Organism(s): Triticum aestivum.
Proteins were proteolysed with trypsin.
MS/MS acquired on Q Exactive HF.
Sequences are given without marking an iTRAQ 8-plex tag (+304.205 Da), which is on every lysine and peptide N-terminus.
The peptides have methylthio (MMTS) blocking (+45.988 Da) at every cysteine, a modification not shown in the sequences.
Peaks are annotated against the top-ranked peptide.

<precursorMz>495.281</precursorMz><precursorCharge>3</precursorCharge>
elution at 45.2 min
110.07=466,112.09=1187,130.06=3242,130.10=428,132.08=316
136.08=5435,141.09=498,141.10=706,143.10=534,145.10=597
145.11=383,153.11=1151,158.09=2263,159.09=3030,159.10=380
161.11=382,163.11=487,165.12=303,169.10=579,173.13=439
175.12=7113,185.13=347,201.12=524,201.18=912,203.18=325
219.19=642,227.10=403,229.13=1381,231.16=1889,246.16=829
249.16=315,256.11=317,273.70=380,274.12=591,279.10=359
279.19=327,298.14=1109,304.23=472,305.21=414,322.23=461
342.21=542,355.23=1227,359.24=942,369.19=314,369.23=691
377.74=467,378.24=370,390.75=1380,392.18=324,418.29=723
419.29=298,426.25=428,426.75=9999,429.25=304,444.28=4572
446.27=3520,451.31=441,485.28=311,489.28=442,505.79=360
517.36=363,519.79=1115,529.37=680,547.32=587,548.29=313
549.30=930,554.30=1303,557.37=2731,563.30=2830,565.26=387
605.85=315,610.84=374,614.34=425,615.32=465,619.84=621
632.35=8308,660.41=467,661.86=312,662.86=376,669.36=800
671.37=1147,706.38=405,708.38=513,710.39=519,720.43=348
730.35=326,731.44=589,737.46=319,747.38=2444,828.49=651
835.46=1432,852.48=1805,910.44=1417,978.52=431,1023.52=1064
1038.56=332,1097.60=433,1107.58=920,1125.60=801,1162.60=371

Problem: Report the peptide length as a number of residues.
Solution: Peptide length = 9 residues.

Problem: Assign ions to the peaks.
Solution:
  112.09 imm. R-NH3
  136.08 imm. Y
  158.09 y1-NH3+
  159.09 imm. W
  173.13 internal SL-CO
  175.12 y1+
  185.13 internal LA
  201.12 internal SL
  229.13 y2-NH3+
  231.16 b1++
  246.16 y2+
  256.11 internal WS-H2O
  274.12 internal WS
  279.10 internal YD
  279.19 b2-NH3++
  305.21 tag ion
  342.21 y3-NH3+
  359.24 y3+
  369.23 b3++
  392.18 internal LYD
  426.75 b4++
  429.25 y4-NH3+
  446.27 y4+
  489.28 p-H2O+++
  519.79 b5++
  554.30 b6-H2O++
  557.37 b2-NH3+
  563.30 b6++
  610.84 b7-H2O++
  614.34 y5-H2O+
  615.32 y5-NH3+
  619.84 b7++
  632.35 y5+
  720.43 b3-NH3+
  730.35 y6-NH3+
  737.46 b3+
  747.38 y6+
  835.46 b4-NH3+
  852.48 b4+
  910.44 y7+
  1023.52 y8+
  1038.56 b5+
  1097.60 a6+
  1107.58 b6-H2O+
  1125.60 b6+

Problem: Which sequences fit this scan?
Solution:
  RLYDWSLAR	99%

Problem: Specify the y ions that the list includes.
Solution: y1, y2, y3, y4, y5, y6, y7 and y8.

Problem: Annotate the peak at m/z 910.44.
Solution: Assignment for m/z 910.44: y7+, i.e. the last 7 residues (YDWSLAR), charge 1+.